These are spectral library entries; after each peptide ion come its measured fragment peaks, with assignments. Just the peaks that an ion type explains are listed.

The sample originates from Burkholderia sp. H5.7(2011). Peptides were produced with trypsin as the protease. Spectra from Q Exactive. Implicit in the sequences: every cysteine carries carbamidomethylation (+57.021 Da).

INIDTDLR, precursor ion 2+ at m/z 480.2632
> m/z 846.433 I 18.66 "y7"
> m/z 829.405 I 6.46 "y7-NH3"
> m/z 732.389 I 23.57 "y6"
> m/z 619.305 I 24.30 "y5"
> m/z 504.278 I 16.19 "y4"
> m/z 403.231 I 2.15 "y3"
> m/z 288.203 I 44.78 "y2"
> m/z 271.177 I 1.88 "y2-NH3"
> m/z 228.135 I 26.27 "b2"
> m/z 211.108 I 8.64 "b2-NH3"
> m/z 200.140 I 11.56 "a2"
> m/z 175.119 I 9.61 "y1"
> m/z 158.093 I 2.10 "y1-NH3"
> m/z 88.040 I 1.87 "D immonium"
> m/z 87.056 I 2.28 "N immonium"
> m/z 86.097 I 100.00 "L/I immonium"
> m/z 74.061 I 5.39 "T immonium"
Estimated confidence: 99%

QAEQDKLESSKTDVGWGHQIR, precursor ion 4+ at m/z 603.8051
> m/z 952.516 I 11.64 "y8"
> m/z 856.935 I 10.86 "y15++"
> m/z 853.445 I 40.45 "y7"
> m/z 800.398 I 22.16 "y14++"
> m/z 738.369 I 9.85 "y19+++"
> m/z 735.878 I 19.00 "y13++"
> m/z 722.331 I 11.45 "b13-NH3++"
> m/z 692.357 I 11.11 "y12++"
> m/z 610.343 I 50.04 "y5"
> m/z 599.799 I 67.35 "prec-NH3++++ isotope"
> m/z 599.550 I 100.00 "prec-NH3++++"
> m/z 599.303 I 51.92 "prec-H2O++++"
> m/z 584.798 I 20.66 "y10++"
> m/z 554.221 I 10.04 "b5-H2O"
> m/z 553.323 I 20.71 "y4"
> m/z 534.271 I 10.74 "y9++"
> m/z 490.921 I 9.99 "y13+++"
> m/z 476.760 I 18.79 "y8++"
> m/z 427.225 I 12.98 "y7++"
> m/z 416.263 I 24.51 "y3"
> m/z 398.714 I 9.66 "y6++"
> m/z 305.675 I 13.03 "y5++"
> m/z 288.204 I 10.74 "y2"
> m/z 277.164 I 17.55 "y4++"
> m/z 183.077 I 9.96 "b2-NH3"
> m/z 175.119 I 24.88 "y1"
> m/z 172.109 I 11.03 "a2"
Estimated confidence: 99%